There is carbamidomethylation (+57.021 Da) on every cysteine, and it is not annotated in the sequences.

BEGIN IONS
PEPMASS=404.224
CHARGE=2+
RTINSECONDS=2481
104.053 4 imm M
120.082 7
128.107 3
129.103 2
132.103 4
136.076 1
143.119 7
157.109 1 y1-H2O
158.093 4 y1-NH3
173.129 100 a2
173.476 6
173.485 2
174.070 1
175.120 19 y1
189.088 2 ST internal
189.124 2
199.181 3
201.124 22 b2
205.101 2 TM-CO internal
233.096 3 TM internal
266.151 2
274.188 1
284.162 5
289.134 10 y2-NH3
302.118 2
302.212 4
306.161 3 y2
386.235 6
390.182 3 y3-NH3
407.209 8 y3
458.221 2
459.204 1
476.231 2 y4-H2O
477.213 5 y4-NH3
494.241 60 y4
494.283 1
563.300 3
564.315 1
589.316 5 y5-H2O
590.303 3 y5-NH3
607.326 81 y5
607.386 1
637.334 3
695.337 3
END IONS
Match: SLISTMR
Probability correct: 99%
Mods: none
Molecular formula: C33H62N10O11S
Theoretical neutral mass: 806.4320 Da
Backbone bonds with an ion: 5 of 6
Neutral mass: 806.433 Da
Residues the ladder does not order: S1-L2

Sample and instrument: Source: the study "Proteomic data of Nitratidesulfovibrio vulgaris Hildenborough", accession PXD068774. Origin (species): Nitratidesulfovibrio vulgaris str. Hildenborough. The study examines how the sulfonamide antibiotic sulfamethoxazole (SMX) affects the physiology and proteome of the sulfate-reducing bacterium Nitratidesulfovibrio vulgaris Hildenborough, which transforms SMX anaerobically. Triplicate cultures grown on hydrogen plus acetate with sulfate, with or without 100 µM SMX, and SMX cultures grown with lactate and sulfate were harvested in stationary phase for label-free shotgun proteomics. The proteins underwent trypsin digestion. Fragmentation: HCD; instrument: Orbitrap Fusion.